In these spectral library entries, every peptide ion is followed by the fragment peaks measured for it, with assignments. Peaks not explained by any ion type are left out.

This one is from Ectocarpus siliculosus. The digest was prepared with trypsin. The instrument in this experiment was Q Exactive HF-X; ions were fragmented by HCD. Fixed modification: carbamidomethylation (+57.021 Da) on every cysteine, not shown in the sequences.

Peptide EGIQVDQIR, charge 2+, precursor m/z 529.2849
(84.05, 95) (immonium E-H2O)
(86.10, 999) (immonium L/I)
(101.07, 168) (immonium Q)
(102.06, 93) (a1)
(175.12, 244) (y1)
(187.07, 176) (b2)
(282.14, 99) (b3-H2O)
(299.17, 86) (internal GIQ)
(370.71, 108) (y6-H2O++)
(410.20, 86) (b4-H2O)
(416.26, 122) (y3)
(531.29, 304) (y4)
(630.36, 342) (y5)
(741.39, 149) (y6-NH3)
(758.42, 270) (y6)
Confidence: 99%

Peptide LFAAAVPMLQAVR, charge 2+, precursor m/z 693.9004
(120.08, 479) (immonium F)
(175.12, 185) (y1)
(197.13, 64) (internal VP)
(214.12, 112) (internal AAA)
(233.17, 274) (a2)
(261.16, 246) (b2)
(290.15, 79) (internal FAA)
(332.20, 185) (b3)
(361.19, 109) (internal FAAA)
(403.23, 77) (b4)
(446.28, 65) (a5)
(474.27, 98) (b5)
(814.46, 999) (y7)
(913.53, 184) (y8)
(984.57, 143) (y9)
(1055.61, 126) (y10)
(1126.65, 156) (y11)
Confidence: 99%

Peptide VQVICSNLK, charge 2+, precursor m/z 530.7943
(84.05, 77) (immonium Q-NH3)
(84.08, 232) (immonium K-NH3)
(86.10, 781) (immonium L/I)
(101.07, 74) (immonium Q)
(129.10, 512) (y1-H2O)
(130.09, 123) (y1-NH3)
(133.04, 72) (immonium C(cam))
(147.11, 198) (y1)
(200.14, 147) (a2)
(211.11, 308) (b2-NH3)
(228.14, 999) (b2)
(327.20, 139) (b3)
(362.11, 71) (internal CSN)
(461.27, 141) (y4)
(472.26, 222) (y8-H2O++)
(621.30, 310) (y5)
(734.39, 364) (y6)
(833.46, 688) (y7)
(944.49, 79) (y8-NH3)
Confidence: 99%

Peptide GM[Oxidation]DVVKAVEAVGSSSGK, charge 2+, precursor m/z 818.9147
(129.10, 150) (y1-H2O)
(130.09, 44) (y1-NH3)
(147.11, 97) (y1)
(204.13, 80) (y2)
(205.06, 53) (b2)
(291.17, 85) (y3)
(320.09, 179) (b3)
(355.16, 68) (b4-CH4SO)
(378.20, 57) (y4)
(391.16, 136) (a4)
(419.16, 164) (b4)
(454.23, 57) (b5-CH4SO)
(490.23, 59) (a5)
(518.23, 76) (b5)
(522.25, 156) (y6)
(560.31, 72) (y12++)
(621.32, 60) (y7)
(653.36, 46) (b7-CH4SO)
(692.35, 90) (y8)
(786.92, 999) (parent-CH4SO++)
(809.92, 98) (parent-H2O++)
(816.43, 45) (b8)
(821.40, 123) (y9)
(920.47, 154) (y10)
(991.50, 267) (y11)
(1119.60, 243) (y12)
(1218.67, 125) (y13)
Confidence: 99%

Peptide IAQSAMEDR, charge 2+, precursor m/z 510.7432
(84.05, 107) (immonium E-H2O)
(86.10, 999) (immonium L/I)
(101.07, 279) (immonium Q)
(102.06, 197) (immonium E)
(157.13, 373) (a2)
(175.12, 522) (y1)
(185.13, 257) (b2)
(290.14, 112) (y2)
(409.68, 303) (y7-H2O++)
(419.18, 115) (y3)
(550.23, 121) (y4)
(621.27, 149) (y5)
(708.30, 371) (y6)
(836.35, 208) (y7)
(907.39, 162) (y8)
Confidence: 99%